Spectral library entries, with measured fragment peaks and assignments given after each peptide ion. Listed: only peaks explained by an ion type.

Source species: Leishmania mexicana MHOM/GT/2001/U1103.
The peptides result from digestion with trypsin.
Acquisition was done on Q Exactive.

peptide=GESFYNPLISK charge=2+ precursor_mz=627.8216
102.055	28	immonium E
120.081	74	immonium F
129.102	33	y1-H2O
130.086	10	y1-NH3
136.076	63	immonium Y
147.113	20	y1
159.076	92	a2
183.149	15	PL-CO internal
187.071	100	b2
207.113	71	SF-CO internal
211.144	38	PL internal
212.103	8	NP internal
216.134	2	y2-H2O
234.144	53	y2
235.108	18	SF internal
256.092	32	b3-H2O
274.103	24	b3
278.114	28	YN internal
324.228	17	PLI internal
325.188	27	NPL internal
347.228	29	y3
375.166	22	YNP internal
438.269	2	NPLI internal
488.251	14	YNPL internal
557.364	69	y5
671.408	24	y6
834.471	33	y7
1068.561	5	y9
Reliability: very strong